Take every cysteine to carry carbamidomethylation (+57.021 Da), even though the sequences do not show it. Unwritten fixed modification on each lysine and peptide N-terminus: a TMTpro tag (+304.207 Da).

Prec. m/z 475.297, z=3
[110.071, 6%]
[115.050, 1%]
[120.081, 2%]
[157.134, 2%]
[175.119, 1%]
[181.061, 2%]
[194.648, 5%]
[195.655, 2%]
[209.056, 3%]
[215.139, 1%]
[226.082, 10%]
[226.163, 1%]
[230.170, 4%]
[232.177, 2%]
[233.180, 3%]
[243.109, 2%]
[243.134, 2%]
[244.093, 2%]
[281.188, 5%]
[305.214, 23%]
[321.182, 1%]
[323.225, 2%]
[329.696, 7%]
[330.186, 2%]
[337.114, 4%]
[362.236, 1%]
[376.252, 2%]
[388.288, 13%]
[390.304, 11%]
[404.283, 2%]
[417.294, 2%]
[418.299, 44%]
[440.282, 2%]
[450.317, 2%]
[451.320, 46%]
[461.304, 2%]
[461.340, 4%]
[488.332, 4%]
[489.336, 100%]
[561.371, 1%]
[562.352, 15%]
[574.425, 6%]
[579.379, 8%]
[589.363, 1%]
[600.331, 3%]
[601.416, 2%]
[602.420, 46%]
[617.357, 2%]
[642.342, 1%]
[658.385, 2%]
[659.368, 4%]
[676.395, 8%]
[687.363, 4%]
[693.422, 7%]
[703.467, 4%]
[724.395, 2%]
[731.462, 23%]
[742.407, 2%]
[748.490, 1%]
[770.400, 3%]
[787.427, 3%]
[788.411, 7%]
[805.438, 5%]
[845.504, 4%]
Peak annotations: y1 at 451.320, y1++ at 226.163, y2 at 579.379, y3 at 693.422, b1 at 418.299, b2 at 489.336, b3 at 602.420, b4 at 731.462, b5 at 845.504, y2-H2O at 561.371, y2-NH3 at 562.352, y3-NH3 at 676.395, y4-NH3 at 805.438, a1 at 390.304, a2 at 461.340, a3 at 574.425, a4 at 703.467, int(LE-CO) at 215.139, int(EN-H2O) at 226.082, int(NQ) at 243.109, int(LE) at 243.134, int(EN) at 244.093, intact tag at 305.214
Best candidate: IALENQK (0.99)
Modified residues: only the fixed ones
Molecular formula: C51[13C]14H112N12[15N]4O18
Monoisotopic mass: 1422.8692 Da
Share of listed intensity explained: 75%
Precursor neutral mass: 1422.869 Da
Order not fixed by the main ion series: none

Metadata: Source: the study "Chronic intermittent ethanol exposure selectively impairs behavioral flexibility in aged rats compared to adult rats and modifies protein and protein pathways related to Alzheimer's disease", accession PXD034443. The sample was taken from Rattus norvegicus. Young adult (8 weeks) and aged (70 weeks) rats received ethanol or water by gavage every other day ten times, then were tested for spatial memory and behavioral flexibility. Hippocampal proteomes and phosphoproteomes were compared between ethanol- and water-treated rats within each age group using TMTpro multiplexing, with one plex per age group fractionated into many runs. Sample details: material: hippocampus; time: aged (70 weeks old at start); tmt mix: ethanol gavage and water gavage rats; fraction: 7. Peptides were produced with trypsin as the protease. Instrument used: Q Exactive HF.